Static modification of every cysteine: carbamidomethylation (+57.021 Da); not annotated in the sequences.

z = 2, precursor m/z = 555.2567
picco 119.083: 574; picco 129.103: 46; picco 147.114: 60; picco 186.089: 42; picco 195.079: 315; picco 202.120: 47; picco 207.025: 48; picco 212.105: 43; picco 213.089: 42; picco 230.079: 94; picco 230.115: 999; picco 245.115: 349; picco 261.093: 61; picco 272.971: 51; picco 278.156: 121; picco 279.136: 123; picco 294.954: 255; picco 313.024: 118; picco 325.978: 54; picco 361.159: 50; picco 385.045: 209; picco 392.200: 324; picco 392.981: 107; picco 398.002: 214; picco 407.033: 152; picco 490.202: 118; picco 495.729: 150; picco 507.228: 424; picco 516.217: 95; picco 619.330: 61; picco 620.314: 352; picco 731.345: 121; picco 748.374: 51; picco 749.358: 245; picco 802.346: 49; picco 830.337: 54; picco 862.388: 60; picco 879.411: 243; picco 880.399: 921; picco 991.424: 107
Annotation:
147.11	y1 +K
278.16	y2 +M
392.20	y3 +N
507.23	y4 +N(deam)
620.31	y5 +L
749.36	y6 +E
880.40	y7 +M
230.12	b2 +TQ
361.16	b3 +M
490.20	b4 +E
129.10	y1-H2O
731.35	y6-H2O
862.39	y7-H2O
991.42	y8-NH3
495.73	y8-H2O++
212.11	b2-H2O
213.09	b2-NH3
202.12	a2
230.08	internal N(deam)N
261.09	internal ME
Proposed peptides:
#1 TQMELN(deam)NMK: good
#2 TQMELNN(deam)MK: speculative
Same sequence; the site is what is uncertain.
Modified residues: deamidation on N6 | Molecular formula: C44H76N12O17S2 | Intensity explained: 58% | Observed mass: 1108.499 Da | Order not fixed by the main ion series: T1-Q2

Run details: The sample is from Homo sapiens. Protein cleavage by trypsin. Fragmented using HCD.